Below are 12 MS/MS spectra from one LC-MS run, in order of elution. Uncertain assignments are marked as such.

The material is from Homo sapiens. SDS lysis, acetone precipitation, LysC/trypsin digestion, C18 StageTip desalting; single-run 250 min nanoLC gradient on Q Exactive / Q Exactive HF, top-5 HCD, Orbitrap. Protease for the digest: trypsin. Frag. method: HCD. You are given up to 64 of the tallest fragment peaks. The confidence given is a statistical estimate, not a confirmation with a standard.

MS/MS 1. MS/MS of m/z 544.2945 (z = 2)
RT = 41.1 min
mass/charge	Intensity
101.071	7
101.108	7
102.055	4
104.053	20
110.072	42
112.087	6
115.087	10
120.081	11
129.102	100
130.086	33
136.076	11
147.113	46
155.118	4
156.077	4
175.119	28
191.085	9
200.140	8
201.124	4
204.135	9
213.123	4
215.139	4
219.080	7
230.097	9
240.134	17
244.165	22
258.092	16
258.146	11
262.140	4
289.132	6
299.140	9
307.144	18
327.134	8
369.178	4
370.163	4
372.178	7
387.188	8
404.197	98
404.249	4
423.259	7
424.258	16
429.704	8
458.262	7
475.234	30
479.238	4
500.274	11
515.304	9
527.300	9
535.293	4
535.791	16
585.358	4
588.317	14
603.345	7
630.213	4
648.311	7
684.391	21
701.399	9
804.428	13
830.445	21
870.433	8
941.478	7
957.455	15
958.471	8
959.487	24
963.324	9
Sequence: KEEIIAPC[+57.0215]K
Confidence in the match: 99%
Explained intensity: 58%; Backbone bonds with an ion: 8 of 8; Observed mass: 1086.574 Da; Order not fixed by the main ion series: none
Peaks accounted for:
mz,ion
147.113,y1 +K
307.144,y2 +C[+57.0215]
404.197,y3 +P
475.234,y4 +A
588.317,y5 +I
701.399,y6 +I
830.445,y7 +E
959.487,y8 +E
258.146,b2 +KE
387.188,b3 +E
500.274,b4 +I
684.391,b6 +IA
941.478,b8 +PC[+57.0215]
129.102,y1-H2O
130.086,y1-NH3
289.132,y2-H2O
240.134,b2-H2O
369.178,b3-H2O
370.163,b3-NH3
101.108,a1
535.293,prec-H2O 2+
230.097,internal PC[+57.0215]-CO
258.092,internal PC[+57.0215]
372.178,internal EEI
102.055,E immonium

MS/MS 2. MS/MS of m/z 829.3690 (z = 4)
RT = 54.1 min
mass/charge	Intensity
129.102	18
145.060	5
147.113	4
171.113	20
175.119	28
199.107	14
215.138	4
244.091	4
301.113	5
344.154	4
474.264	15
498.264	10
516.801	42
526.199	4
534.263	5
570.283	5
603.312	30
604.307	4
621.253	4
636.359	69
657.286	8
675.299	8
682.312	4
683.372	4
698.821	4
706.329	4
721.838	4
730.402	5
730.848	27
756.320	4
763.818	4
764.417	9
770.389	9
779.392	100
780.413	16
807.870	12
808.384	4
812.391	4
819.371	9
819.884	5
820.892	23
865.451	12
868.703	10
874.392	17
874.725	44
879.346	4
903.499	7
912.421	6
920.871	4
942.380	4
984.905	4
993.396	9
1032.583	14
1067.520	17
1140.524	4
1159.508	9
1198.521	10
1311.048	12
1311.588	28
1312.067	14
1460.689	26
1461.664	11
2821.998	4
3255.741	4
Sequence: SGSSSSSIPESQSNHSN[+0.9840]QSDSGVSDTQPAGHVR
Confidence in the match: 45%
Alternatives: SGSSSSSIPESQSN[+0.9840]HSNQSDSGVSDTQPAGHVR [20%]; SGSSSSSIPESQ[+0.9840]SNHSNQSDSGVSDTQPAGHVR [15%]; SGSSSSSIPESQSNHSNQSDSGVSDTQPAGHVR via the M+1 peak [5%]
Observed mass: 3313.447 Da
Peaks accounted for (first sequence):
mz,ion
175.119,y1 +R
636.359,y6
764.417,y7 +Q
865.451,y8 +T
1067.520,y10 +SD
534.263,y10 2+
820.892,y16 2+
1198.521,y23 2+
1311.588,y25 2+ +PE
874.725,y25 3+
912.421,y26 3+ +I
145.060,b2 +SG
603.312,y12-H2O 2+
301.113,b4-H2O
675.299,b8-H2O

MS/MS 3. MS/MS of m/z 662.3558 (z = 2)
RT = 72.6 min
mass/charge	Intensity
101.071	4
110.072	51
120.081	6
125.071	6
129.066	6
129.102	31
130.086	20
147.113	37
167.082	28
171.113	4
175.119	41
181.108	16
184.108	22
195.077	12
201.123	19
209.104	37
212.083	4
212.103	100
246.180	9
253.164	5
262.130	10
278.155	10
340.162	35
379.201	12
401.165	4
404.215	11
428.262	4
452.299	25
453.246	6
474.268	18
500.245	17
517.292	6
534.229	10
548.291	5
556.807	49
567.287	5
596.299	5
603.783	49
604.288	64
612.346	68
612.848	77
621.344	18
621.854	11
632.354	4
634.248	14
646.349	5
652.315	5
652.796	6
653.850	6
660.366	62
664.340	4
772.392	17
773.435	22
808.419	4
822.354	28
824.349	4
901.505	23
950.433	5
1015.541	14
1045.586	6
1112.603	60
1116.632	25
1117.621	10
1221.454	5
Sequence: PNPNQISVNNVK
Confidence in the match: 99%
Explained intensity: 40%; Backbone bonds with an ion: 7 of 11; Observed mass: 1322.697 Da; Order not fixed by the main ion series: P1-N2, Q5-I6, S7-V8
Peaks accounted for:
mz,ion
147.113,y1 +K
246.180,y2 +V
474.268,y4 +NN
660.366,y6 +SV
901.505,y8 +QI
1015.541,y9 +N
1112.603,y10 +P
556.807,y10 2+
212.103,b2 +PN
664.340,b6
129.102,y1-H2O
130.086,y1-NH3
548.291,y10-NH3 2+
195.077,b2-NH3
534.229,b5-NH3
184.108,a2
653.850,prec-NH3 2+
340.162,internal PNQ
453.246,internal PNQI
101.071,Q immonium

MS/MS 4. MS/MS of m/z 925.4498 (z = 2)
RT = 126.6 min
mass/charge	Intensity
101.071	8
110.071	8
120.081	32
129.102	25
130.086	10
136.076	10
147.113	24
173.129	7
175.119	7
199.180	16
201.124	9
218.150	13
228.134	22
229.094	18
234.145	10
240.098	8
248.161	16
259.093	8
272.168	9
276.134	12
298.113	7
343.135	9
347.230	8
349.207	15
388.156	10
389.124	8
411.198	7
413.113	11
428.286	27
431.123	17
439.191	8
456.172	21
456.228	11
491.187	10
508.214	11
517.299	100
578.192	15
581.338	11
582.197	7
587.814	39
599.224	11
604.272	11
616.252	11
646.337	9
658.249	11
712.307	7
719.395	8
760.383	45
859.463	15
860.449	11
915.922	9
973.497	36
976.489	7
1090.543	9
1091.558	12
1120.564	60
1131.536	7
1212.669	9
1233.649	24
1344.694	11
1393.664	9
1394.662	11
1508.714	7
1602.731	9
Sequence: INNNC[+57.0215]IFNVNEPATTK via the M+1 peak
Confidence in the match: 90%
Explained intensity: 50%; Backbone bonds with an ion: 10 of 15; Observed mass: 1848.885 Da (M+1 peak); Order not fixed by the main ion series: I1-N2, N3-C5, N8-V9, P12-A13
Peaks accounted for:
mz,ion
147.113,y1 +K
248.161,y2 +T
349.207,y3 +T
517.299,y5 +PA
646.337,y6 +E
760.383,y7 +N
973.497,y9 +NV
1120.564,y10 +F
1233.649,y11 +I
228.134,b2 +IN
616.252,b5 +NNC[+57.0215]
129.102,y1-H2O
130.086,y1-NH3
439.191,b4-NH3
599.224,b5-NH3
712.307,b6-NH3
229.094,internal NN
343.135,internal NNN
389.124,internal NNC[+57.0215]
120.081,F immonium

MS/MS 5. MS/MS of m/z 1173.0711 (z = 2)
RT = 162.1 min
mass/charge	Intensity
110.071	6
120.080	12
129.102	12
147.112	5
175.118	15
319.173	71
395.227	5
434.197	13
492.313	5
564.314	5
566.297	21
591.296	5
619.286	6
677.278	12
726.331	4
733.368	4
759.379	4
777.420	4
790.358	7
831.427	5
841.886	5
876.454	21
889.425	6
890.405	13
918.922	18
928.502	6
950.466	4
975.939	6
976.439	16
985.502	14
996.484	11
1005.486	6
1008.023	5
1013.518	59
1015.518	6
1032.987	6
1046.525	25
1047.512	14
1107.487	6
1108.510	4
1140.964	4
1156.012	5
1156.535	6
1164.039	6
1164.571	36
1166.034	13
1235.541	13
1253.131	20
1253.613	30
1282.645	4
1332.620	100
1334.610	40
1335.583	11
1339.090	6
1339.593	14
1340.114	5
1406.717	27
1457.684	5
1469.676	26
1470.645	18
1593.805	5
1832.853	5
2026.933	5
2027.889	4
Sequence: [-17.0265]-QAVINGPNVHPGASMVINEDGSR
Confidence in the match: 99%
Explained intensity: 56%; Backbone bonds with an ion: 14 of 22; Observed mass: 2344.128 Da; Order not fixed by the main ion series: Q1-I4, N8-V9, G12-A13, S14-M15, N18-E19, G21-S22
Peaks accounted for:
mz,ion
175.118,y1 +R
319.173,y3 +GS
434.197,y4 +D
677.278,y6 +NE
790.358,y7 +I
889.425,y8 +V
1107.487,y10 +SM
1235.541,y12 +GA
1332.620,y13 +P
1469.676,y14 +H
841.886,y16 2+ +NV
890.405,y17 2+ +P
918.922,y18 2+ +G
975.939,y19 2+ +N
395.227,b4
566.297,b6 +NG
876.454,b9 +PNV
1013.518,b10 +H
2026.933,b20
726.331,y14-H2O 2+
759.379,b8-H2O
996.484,b10-NH3
1005.486,b20-NH3 2+
1164.039,prec-H2O 2+
1164.571,prec-NH3 2+
110.071,H immonium

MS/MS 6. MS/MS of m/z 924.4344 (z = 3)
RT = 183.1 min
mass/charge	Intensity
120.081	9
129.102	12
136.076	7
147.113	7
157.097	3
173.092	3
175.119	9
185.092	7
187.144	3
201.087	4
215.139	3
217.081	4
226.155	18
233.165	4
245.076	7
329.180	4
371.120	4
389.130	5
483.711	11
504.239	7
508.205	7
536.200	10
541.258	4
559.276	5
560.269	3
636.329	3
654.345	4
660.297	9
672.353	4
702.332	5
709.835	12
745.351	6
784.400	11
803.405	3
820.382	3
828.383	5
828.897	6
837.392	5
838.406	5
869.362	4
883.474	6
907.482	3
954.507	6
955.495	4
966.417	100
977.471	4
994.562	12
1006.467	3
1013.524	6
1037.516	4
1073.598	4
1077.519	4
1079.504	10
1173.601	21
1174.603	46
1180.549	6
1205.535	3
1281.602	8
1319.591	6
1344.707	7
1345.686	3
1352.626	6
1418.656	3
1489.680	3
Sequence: DESGFPKPPSYNVATTLPSYDEAER via the M+1 peak
Confidence in the match: 90%
Explained intensity: 58%; Backbone bonds with an ion: 13 of 24; Observed mass: 2770.281 Da (M+1 peak); Order not fixed by the main ion series: D1-E2, S3-G4, P6-Y11, S19-D21, E22-E24
Peaks accounted for:
mz,ion
175.119,y1 +R
504.239,y4 +EAE
869.362,y7 +SYD
966.417,y8 +P
483.711,y8 2+
1079.504,y9 +L
1180.549,y10 +T
1281.602,y11 +T
1352.626,y12 +A
245.076,b2 +DE
389.130,b4 +SG
536.200,b5 +F
1205.535,b11
1319.591,b12 +N
660.297,b12 2+
1418.656,b13 +V
709.835,b13 2+
1489.680,b14 +A
745.351,b14 2+
371.120,b4-H2O
837.392,b16-H2O 2+
217.081,a2
508.205,a5
157.097,internal PS-CO
173.092,internal AT
185.092,internal PS
187.144,internal TL-CO
201.087,internal EA
215.139,internal TL
226.155,internal PK
120.081,F immonium
136.076,Y immonium

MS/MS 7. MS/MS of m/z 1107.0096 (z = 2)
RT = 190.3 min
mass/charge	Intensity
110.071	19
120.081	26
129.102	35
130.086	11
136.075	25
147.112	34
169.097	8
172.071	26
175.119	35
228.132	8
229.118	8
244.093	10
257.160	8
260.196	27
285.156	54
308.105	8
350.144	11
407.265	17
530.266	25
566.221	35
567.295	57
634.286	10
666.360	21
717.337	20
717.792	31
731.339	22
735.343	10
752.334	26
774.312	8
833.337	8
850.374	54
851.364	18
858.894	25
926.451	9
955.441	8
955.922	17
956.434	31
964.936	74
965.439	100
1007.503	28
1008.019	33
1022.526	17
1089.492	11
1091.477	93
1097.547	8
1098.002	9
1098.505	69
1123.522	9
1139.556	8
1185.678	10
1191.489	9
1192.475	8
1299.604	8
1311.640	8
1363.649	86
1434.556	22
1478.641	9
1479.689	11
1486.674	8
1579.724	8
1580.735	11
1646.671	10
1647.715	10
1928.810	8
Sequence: NGLPDHTDPEDNEIVC[+57.0215]FLK
Confidence in the match: 99%
Explained intensity: 68%; Backbone bonds with an ion: 13 of 18; Observed mass: 2212.005 Da; Order not fixed by the main ion series: N1-G2, P4-D5, P9-D11, N12-E13
Peaks accounted for:
mz,ion
147.112,y1 +K
260.196,y2 +L
407.265,y3 +F
567.295,y4 +C[+57.0215]
666.360,y5 +V
1022.526,y8 +NEI
1363.649,y11 +PED
1579.724,y13 +TD
858.894,y14 2+ +H
964.936,y16 2+ +PD
172.071,b2 +NG
285.156,b3 +L
634.286,b6 +PDH
735.343,b7 +T
850.374,b8 +D
1191.489,b11 +PED
717.792,b13 2+ +NE
129.102,y1-H2O
130.086,y1-NH3
731.339,y12-NH3 2+
955.922,y16-H2O 2+
956.434,y16-NH3 2+
717.337,b7-H2O
833.337,b8-NH3
257.160,a3
1098.002,prec-H2O 2+
1098.505,prec-NH3 2+
244.093,internal NE
308.105,internal C[+57.0215]F
350.144,internal PDH
566.221,internal PDHTD
110.071,H immonium
120.081,F immonium
965.439,y16 2+ isotope
1580.735,y13 isotope

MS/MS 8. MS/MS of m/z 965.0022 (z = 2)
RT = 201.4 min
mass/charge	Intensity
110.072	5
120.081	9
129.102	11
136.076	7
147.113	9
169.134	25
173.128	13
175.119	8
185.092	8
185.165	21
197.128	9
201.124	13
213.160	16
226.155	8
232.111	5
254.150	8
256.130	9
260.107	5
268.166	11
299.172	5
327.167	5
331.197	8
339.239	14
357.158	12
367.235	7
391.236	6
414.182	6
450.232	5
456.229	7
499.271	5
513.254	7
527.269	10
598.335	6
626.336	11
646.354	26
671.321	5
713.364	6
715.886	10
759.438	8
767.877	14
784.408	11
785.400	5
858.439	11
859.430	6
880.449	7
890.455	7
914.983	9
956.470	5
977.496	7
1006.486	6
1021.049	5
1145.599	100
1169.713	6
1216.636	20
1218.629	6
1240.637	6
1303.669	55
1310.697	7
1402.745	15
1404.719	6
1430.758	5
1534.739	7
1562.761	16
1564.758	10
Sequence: LGPVC[+57.0215]VSAPASMLPVTSSR
Confidence in the match: 99%
Explained intensity: 63%; Backbone bonds with an ion: 10 of 18; Observed mass: 1927.990 Da; Order not fixed by the main ion series: L1-P3, P9-M12, P14-V15, T16-S18
Peaks accounted for:
mz,ion
175.119,y1 +R
450.232,y4 +TSS
646.354,y6 +PV
759.438,y7 +L
1145.599,y11
1216.636,y12 +A
1303.669,y13 +S
1402.745,y14 +V
1562.761,y15 +C[+57.0215]
268.166,b3 +LGP
367.235,b4 +V
527.269,b5 +C[+57.0215]
626.336,b6 +V
713.364,b7 +S
784.408,b8 +A
339.239,a4
499.271,a5
598.335,a6
169.134,internal PV-CO
173.128,internal VT-CO
197.128,internal PV
201.124,internal VT
232.111,internal VC[+57.0215]-CO
254.150,internal GPV
256.130,internal SAP
260.107,internal VC[+57.0215]
327.167,internal SAPA
357.158,internal PVC[+57.0215]
414.182,internal GPVC[+57.0215]
456.229,internal PVC[+57.0215]V

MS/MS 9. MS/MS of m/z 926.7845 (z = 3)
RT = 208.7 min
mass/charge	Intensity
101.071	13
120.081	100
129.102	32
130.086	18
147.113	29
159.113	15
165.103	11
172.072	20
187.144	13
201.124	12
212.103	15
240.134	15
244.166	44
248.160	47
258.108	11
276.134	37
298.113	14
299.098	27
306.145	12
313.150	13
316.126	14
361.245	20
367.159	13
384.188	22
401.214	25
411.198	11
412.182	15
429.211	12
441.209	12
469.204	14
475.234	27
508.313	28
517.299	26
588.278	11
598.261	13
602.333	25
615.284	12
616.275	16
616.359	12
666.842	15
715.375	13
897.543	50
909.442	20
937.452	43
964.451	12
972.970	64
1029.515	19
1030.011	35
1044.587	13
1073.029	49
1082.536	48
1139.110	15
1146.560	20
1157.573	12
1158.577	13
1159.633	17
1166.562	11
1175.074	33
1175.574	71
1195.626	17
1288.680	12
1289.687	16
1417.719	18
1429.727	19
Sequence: GNSGLGFSIAGGTDNPHIGDDSSIFITK via the M+1 peak
Confidence in the match: 90%
Explained intensity: 64%; Backbone bonds with an ion: 16 of 27; Observed mass: 2777.332 Da (M+1 peak); Order not fixed by the main ion series: G1-N2, S3-G4, G11-N15, G19-I24
Peaks accounted for:
mz,ion
147.113,y1 +K
248.160,y2 +T
361.245,y3 +I
508.313,y4 +F
1082.536,y10
1195.626,y11 +I
666.842,y12 2+ +H
1429.727,y13 +P
715.375,y13 2+
937.452,y18 2+
972.970,y19 2+ +A
1029.515,y20 2+ +I
1073.029,y21 2+ +S
1146.560,y22 2+ +F
1175.074,y23 2+ +G
172.072,b2 +GN
316.126,b4 +SG
429.211,b5 +L
129.102,y1-H2O
130.086,y1-NH3
964.451,y19-NH3 2+
1166.562,y23-NH3 2+
298.113,b4-H2O
299.098,b4-NH3
411.198,b5-H2O
412.182,b5-NH3
469.204,b6-NH3
615.284,b7-H2O
616.275,b7-NH3
401.214,a5
201.124,internal SI
212.103,internal NP
120.081,F immonium
1030.011,y20 2+ isotope
1175.574,y23 2+ isotope
Probably co-isolated: SAFQEEDFPALVSSVPK (2+, m/z 925.96): y2 244.166, b3 306.145, y5 517.299, y9 897.543, y11 1159.633, y12 1288.680, y13 1417.719

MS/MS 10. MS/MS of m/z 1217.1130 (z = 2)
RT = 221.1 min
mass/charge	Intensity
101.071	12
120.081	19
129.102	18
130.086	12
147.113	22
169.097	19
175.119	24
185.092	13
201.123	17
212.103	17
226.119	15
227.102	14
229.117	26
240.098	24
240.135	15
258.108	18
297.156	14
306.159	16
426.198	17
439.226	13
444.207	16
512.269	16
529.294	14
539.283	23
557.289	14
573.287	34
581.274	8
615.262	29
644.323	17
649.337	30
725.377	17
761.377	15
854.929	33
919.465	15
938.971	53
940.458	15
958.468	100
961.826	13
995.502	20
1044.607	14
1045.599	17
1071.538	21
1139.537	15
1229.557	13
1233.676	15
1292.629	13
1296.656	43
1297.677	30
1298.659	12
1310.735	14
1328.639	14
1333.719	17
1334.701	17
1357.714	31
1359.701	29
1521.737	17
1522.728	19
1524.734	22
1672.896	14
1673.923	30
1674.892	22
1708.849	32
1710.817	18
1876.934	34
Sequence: AGSVELPAPSPMPQLPPDTLEMR
Confidence in the match: 90%
Explained intensity: 50%; Backbone bonds with an ion: 10 of 22; Observed mass: 2432.211 Da; Order not fixed by the main ion series: A1-E5, P7-A8, P9-S10, P11-M12, P13-Q14, P16-D18, T19-E21
Peaks accounted for:
mz,ion
175.119,y1 +R
306.159,y2 +M
649.337,y5 +TLE
958.468,y8 +PPD
1071.538,y9 +L
1296.656,y11 +PQ
1524.734,y13 +PM
1708.849,y15 +PS
854.929,y15 2+
1876.934,y17 +PA
938.971,y17 2+
995.502,y18 2+ +L
444.207,b5
557.289,b6 +L
725.377,b8 +PA
940.458,y8-H2O
297.156,b4-H2O
426.198,b5-H2O
539.283,b6-H2O
101.071,a2
529.294,a6
169.097,internal PA
185.092,internal PS
201.123,internal VE-CO
226.119,internal PQ
229.117,internal VE
581.274,internal PAPSPM

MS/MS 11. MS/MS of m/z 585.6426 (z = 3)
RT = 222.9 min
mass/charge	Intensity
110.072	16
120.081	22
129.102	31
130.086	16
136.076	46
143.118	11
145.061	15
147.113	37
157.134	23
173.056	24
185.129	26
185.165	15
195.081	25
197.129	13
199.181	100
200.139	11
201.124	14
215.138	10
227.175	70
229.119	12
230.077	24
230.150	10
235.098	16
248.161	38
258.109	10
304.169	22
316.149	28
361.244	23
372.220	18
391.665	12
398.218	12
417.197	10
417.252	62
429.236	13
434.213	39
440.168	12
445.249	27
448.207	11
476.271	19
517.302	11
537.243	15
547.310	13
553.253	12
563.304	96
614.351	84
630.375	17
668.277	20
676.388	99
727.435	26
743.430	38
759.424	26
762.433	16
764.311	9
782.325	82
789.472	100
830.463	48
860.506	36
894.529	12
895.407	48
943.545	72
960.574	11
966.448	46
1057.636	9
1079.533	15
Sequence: N[+0.9840]GGLGHMNIALLSDLTK
Confidence in the match: 99%
Explained intensity: 62%; Backbone bonds with an ion: 13 of 16; Observed mass: 1753.906 Da; Order not fixed by the main ion series: N1-G2, L4-H6
Peaks accounted for:
mz,ion
147.113,y1 +K
248.161,y2 +T
361.244,y3 +L
476.271,y4 +D
563.304,y5 +S
676.388,y6 +L
789.472,y7 +L
860.506,y8 +A
173.056,b2 +N[+0.9840]G
230.077,b3 +G
537.243,b6 +LGH
668.277,b7 +M
782.325,b8 +N
391.665,b8 2+
895.407,b9 +I
448.207,b9 2+
966.448,b10 +A
1079.533,b11 +L
129.102,y1-H2O
130.086,y1-NH3
230.150,y2-H2O
764.311,b8-H2O
145.061,a2
157.134,internal IA-CO
185.129,internal IA
197.129,internal LT-H2O
199.181,internal LL-CO
201.124,internal LS
215.138,internal LT
227.175,internal LL
229.119,internal DL
316.149,internal LSD
417.197,internal SDLT
429.236,internal LLSD
440.168,internal GHMN
110.072,H immonium

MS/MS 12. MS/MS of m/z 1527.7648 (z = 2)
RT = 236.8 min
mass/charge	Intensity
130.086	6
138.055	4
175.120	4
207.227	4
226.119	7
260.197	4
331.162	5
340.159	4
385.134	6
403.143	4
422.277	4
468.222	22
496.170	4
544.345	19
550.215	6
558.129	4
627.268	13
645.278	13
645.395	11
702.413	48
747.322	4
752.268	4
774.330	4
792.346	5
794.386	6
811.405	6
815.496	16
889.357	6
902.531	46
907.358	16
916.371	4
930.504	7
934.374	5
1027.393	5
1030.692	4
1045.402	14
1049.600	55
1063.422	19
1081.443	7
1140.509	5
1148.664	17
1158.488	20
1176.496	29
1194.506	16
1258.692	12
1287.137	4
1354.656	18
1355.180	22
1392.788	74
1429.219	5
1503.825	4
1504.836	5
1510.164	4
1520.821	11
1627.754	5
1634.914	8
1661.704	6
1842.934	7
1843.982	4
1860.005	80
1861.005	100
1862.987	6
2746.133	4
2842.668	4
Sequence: LEDGTEFDSSLPQNQPFVFSLGTGQVIK via the M+1 peak
Confidence in the match: 90%
Explained intensity: 76%; Backbone bonds with an ion: 16 of 27; Observed mass: 3053.515 Da (M+1 peak); Order not fixed by the main ion series: L1-E6, P12-Q13, P16-F17, G24-V26, I27-K28
Peaks accounted for:
mz,ion
260.197,y2 +IK
544.345,y5 +GQV
645.395,y6 +T
702.413,y7 +G
815.496,y8 +L
902.531,y9 +S
1049.600,y10 +F
1148.664,y11 +V
1392.788,y13 +PF
1520.821,y14 +Q
1634.914,y15 +N
1860.005,y17 +PQ
930.504,y17 2+
645.278,b6
792.346,b7 +F
907.358,b8 +D
1081.443,b10 +SS
1194.506,b11 +L
1661.704,b15
130.086,y1-NH3
1503.825,y14-NH3
627.268,b6-H2O
774.330,b7-H2O
889.357,b8-H2O
1063.422,b10-H2O
1176.496,b11-H2O
226.119,internal PQ
340.159,internal PQN
403.143,internal EDGT
468.222,internal PQNQ
1504.836,y14-NH3 isotope
1861.005,y17 isotope